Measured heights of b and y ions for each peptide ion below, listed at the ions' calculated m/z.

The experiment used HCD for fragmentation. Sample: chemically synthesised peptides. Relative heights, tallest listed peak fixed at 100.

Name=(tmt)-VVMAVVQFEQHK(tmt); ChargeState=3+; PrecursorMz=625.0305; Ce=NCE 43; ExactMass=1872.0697
257.171,16 (y2++)
329.239,24 (b1)
376.276,59 (y1)
428.307,29 (b2)
459.256,2 (y5++)
513.335,36 (y2)
559.348,49 (b3)
630.385,100 (b4)
641.393,8 (y3)
729.453,68 (b5)
770.436,8 (y4)
828.521,17 (b6)
917.504,7 (y5)
956.580,5 (b7)
1045.563,1 (y6)
1144.631,1 (y7)

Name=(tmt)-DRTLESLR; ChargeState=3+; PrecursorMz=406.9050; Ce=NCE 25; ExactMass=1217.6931
175.119,100 (y1)
251.153,50 (b2++)
375.235,100 (y3)
422.740,50 (b5++)
437.759,50 (y7++)
466.256,100 (b6++)
504.278,100 (y4)
522.798,100 (b7++)

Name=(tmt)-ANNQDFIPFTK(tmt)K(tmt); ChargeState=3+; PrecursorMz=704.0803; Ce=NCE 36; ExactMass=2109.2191
301.207,10 (b1)
367.270,1 (y2++)
376.276,14 (y1)
415.250,10 (b2)
417.794,7 (y3++)
491.328,1 (y4++)
529.293,10 (b3)
539.855,100 (y5++)
596.397,8 (y6++)
657.352,7 (b4)
669.931,17 (y7++)
727.445,3 (y8++)
733.534,7 (y2)
772.379,82 (b5)
791.474,3 (y9++)
834.581,11 (y3)
848.495,3 (y10++)
867.983,4 (b11++)
905.517,6 (y11++)
919.447,57 (b6)
981.650,10 (y4)
1032.531,35 (b7)
1078.703,99 (y5)
1191.786,6 (y6)
1276.652,1 (b9)
1338.855,3 (y7)
1453.882,1 (y8)

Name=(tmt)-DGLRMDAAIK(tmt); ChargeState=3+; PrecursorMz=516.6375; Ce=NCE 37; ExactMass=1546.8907
245.184,2 (y2++)
336.206,19 (b4++)
345.197,15 (b1)
376.276,46 (y1)
401.726,3 (b5++)
402.219,7 (b2)
459.239,100 (b6++)
489.360,29 (y2)
494.758,7 (b7++)
515.303,14 (b3)
517.305,57 (y7++)
530.276,14 (b8++)
560.397,24 (y3)
586.818,8 (b9++)
602.358,37 (y9++)
631.434,47 (y4)
746.461,11 (y5)
877.501,8 (y6)
917.471,4 (b6)
988.508,1 (b7)
1059.545,5 (b8)
1172.630,3 (b9)

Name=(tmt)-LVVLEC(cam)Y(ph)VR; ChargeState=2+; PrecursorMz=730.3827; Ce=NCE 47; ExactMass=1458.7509
175.119,84 (y1)
274.187,13 (y2)
343.254,100 (b1)
442.323,75 (b2)
517.217,6 (y3)
541.391,63 (b3)
654.475,23 (b4)
677.248,14 (y4)
783.518,16 (b5)
806.290,1 (y5)
919.374,5 (y6)
943.548,3 (b6)
1018.443,4 (y7)
1117.511,4 (y8)

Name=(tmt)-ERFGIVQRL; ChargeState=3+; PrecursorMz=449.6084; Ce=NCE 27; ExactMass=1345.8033
132.102,11 (y1)
258.161,50 (b2++)
288.203,6 (y2)
314.711,5 (y5++)
331.695,6 (b3++)
359.213,10 (b1)
360.206,9 (b4++)
416.262,39 (y3)
416.748,32 (b5++)
466.282,67 (b6++)
494.806,12 (y8++)
515.330,100 (y4)
530.311,53 (b7++)
628.414,15 (y5)
685.436,18 (y6)
832.504,15 (y7)

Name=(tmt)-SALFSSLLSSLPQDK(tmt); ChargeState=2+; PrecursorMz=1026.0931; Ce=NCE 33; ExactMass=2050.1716
317.202,9 (b1)
376.276,62 (y1)
388.239,20 (b2)
491.303,10 (y2)
501.323,34 (b3)
619.361,3 (y3)
648.392,24 (b4)
716.414,100 (y4)
735.424,14 (b5)
822.456,17 (b6)
829.498,12 (y5)
916.530,12 (y6)
935.540,21 (b7)
1003.562,24 (y7)
1048.624,23 (b8)
1116.646,14 (y8)
1135.656,13 (b9)
1222.688,8 (b10)
1229.730,5 (y9)
1316.762,6 (y10)
1335.772,8 (b11)
1403.794,8 (y11)
1550.863,5 (y12)
1675.910,4 (b14)

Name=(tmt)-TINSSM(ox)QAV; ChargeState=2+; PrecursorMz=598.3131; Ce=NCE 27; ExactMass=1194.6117
118.086,12 (y1)
189.123,24 (y2)
317.182,20 (y3)
444.302,10 (b2)
464.217,12 (y4)
558.345,35 (b3)
645.377,45 (b4)
732.409,100 (b5)
879.444,94 (b6)
1007.503,24 (b7)

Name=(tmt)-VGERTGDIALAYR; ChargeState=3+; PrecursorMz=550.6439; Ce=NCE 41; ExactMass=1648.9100
175.119,75 (y1)
329.239,10 (b1)
336.206,12 (b4++)
338.182,9 (y2)
386.260,16 (b2)
386.729,2 (b5++)
409.219,23 (y3)
415.240,3 (b6++)
472.754,100 (b7++)
515.303,21 (b3)
522.303,24 (y4)
529.296,22 (b8++)
564.814,64 (b9++)
568.315,11 (y10++)
593.341,61 (y5)
621.356,47 (b10++)
656.875,22 (b11++)
661.347,15 (y12++)
706.425,66 (y6)
738.406,14 (b12++)
821.452,8 (y7)
878.473,18 (y8)
944.500,9 (b7)
979.521,17 (y9)
1057.584,7 (b8)
1128.621,10 (b9)

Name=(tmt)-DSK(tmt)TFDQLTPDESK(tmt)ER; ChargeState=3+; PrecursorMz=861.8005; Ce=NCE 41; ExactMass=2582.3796
175.119,27 (y1)
304.162,5 (y2)
331.213,1 (y3++)
345.197,22 (b1)
374.729,8 (y4++)
395.247,3 (b3++)
432.229,5 (b2)
439.251,25 (y5++)
445.771,5 (b4++)
496.764,1 (y6++)
519.305,5 (b5++)
545.291,14 (y7++)
576.819,100 (b6++)
595.814,4 (y8++)
640.848,38 (b7++)
652.356,2 (y9++)
661.419,2 (y3)
697.390,11 (b8++)
716.386,5 (y10++)
747.914,5 (b9++)
748.451,11 (y4)
789.487,3 (b3)
877.494,21 (y5)
890.535,2 (b4)
992.521,3 (y6)
1089.574,25 (y7)
1152.630,13 (b6)
1190.621,6 (y8)
1205.141,3 (b15++)
1280.689,3 (b7)
1303.706,3 (y9)
1393.773,2 (b8)
1431.764,4 (y10)

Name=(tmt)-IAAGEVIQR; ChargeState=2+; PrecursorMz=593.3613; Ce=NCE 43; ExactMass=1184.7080
175.119,66 (y1)
303.178,10 (y2)
343.254,37 (b1)
414.291,26 (b2)
416.262,6 (y3)
485.328,18 (b3)
515.330,23 (y4)
542.350,25 (b4)
671.393,100 (b5)
701.394,7 (y6)
770.461,39 (b6)
772.431,12 (y7)
843.468,31 (y8)
883.545,7 (b7)

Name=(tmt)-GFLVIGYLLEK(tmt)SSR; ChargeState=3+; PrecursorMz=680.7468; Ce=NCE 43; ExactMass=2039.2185
175.119,35 (y1)
262.151,7 (y2)
287.192,24 (b1)
349.183,10 (y3)
353.724,22 (y4++)
418.245,4 (y5++)
434.260,55 (b2)
474.787,6 (y6++)
531.329,7 (y7++)
547.344,90 (b3)
612.861,6 (y8++)
641.372,14 (y9++)
646.413,100 (b4)
697.914,14 (y10++)
706.441,12 (y4)
747.448,10 (y11++)
759.497,20 (b5)
803.990,6 (y12++)
816.518,52 (b6)
835.484,12 (y5)
846.529,2 (b11++)
877.524,2 (y13++)
933.561,12 (b13++)
948.568,18 (y6)
979.581,18 (b7)
1061.652,9 (y7)
1092.666,6 (b8)
1205.750,3 (b9)
1224.715,5 (y8)
1281.736,19 (y9)
1334.792,2 (b10)
1394.820,10 (y10)
1493.889,3 (y11)

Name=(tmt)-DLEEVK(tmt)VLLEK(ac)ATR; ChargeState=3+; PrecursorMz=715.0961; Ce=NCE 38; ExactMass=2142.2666
175.119,80 (y1)
276.167,12 (y2)
345.197,90 (b1)
347.204,15 (y3)
458.281,31 (b2)
517.309,65 (y4)
586.850,95 (b6++)
636.384,91 (b7++)
646.352,21 (y5)
664.927,32 (y9++)
692.926,97 (b8++)
714.461,100 (y10++)
716.366,50 (b4)
749.468,51 (b9++)
759.436,42 (y6)
778.982,35 (y11++)
813.990,72 (b10++)
815.435,29 (b5)
843.504,24 (y12++)
872.520,44 (y7)
899.042,41 (b11++)
900.046,89 (y13++)
934.561,30 (b12++)
971.588,40 (y8)
985.085,48 (b13++)
1328.846,9 (y9)

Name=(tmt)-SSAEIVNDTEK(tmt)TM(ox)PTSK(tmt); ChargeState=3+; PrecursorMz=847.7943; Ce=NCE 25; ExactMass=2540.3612
376.276,8 (y1)
463.308,8 (y2)
604.314,15 (b4)
633.878,23 (y7++)
661.408,38 (y4)
717.398,31 (b5)
748.923,100 (y9++)
806.437,8 (y10++)
808.444,8 (y5)
816.466,15 (b6)
816.946,23 (b11++)
863.458,15 (y11++)
867.470,23 (b12++)
909.491,15 (y6)
912.992,8 (y12++)
930.509,8 (b7)
940.987,62 (b13++)
969.535,15 (y13++)
1034.056,8 (y14++)
1045.536,62 (b8)
1113.090,8 (y16++)
1275.627,15 (b10)